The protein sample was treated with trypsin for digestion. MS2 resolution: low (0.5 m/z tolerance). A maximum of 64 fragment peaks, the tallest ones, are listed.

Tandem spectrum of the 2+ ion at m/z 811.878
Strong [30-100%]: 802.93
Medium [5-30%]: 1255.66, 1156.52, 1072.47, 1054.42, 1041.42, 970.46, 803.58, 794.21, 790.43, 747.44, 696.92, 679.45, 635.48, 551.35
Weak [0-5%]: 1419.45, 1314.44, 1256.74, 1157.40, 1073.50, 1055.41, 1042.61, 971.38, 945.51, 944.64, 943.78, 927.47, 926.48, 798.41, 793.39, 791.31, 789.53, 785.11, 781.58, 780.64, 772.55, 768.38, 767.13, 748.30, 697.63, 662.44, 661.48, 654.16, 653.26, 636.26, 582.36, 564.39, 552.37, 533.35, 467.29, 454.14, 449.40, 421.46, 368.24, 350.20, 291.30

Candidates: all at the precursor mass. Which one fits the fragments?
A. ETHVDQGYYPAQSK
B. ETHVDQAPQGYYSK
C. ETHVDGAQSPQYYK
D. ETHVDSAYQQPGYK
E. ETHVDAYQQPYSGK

The answer is E.

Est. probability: 99%
Ions assigned: 551.35: y5+ | 679.45: y6+ +Q | 970.46: y8+ +YQ | 1041.42: y9+ +A | 1156.52: y10+ +D | 1255.66: y11+ +V | 696.92: y12++ +H | 747.44: y13++ +T | 368.24: b3+ +ETH | 582.36: b5+ +VD | 653.26: b6+ +A | 944.64: b8+ +YQ | 1072.47: b9+ +Q | 662.44: y6-NH3+ | 789.53: y7-H2O+ | 790.43: y7-NH3+ | 350.20: b3-H2O+ | 449.40: b4-H2O+ | 564.39: b5-H2O+ | 798.41: b7-H2O+ | 926.48: b8-H2O+ | 1054.42: b9-H2O+ | 802.93: prec-H2O++ | 552.37: y5+ iso1 | 654.16: b6+ iso1 | 791.31: y7-NH3+ iso1 | 945.51: b8+ iso1 | 971.38: y8+ iso1 | 1042.61: y9+ iso1 | 1073.50: b9+ iso1 | 1157.40: y10+ iso1 | 1256.74: y11+ iso1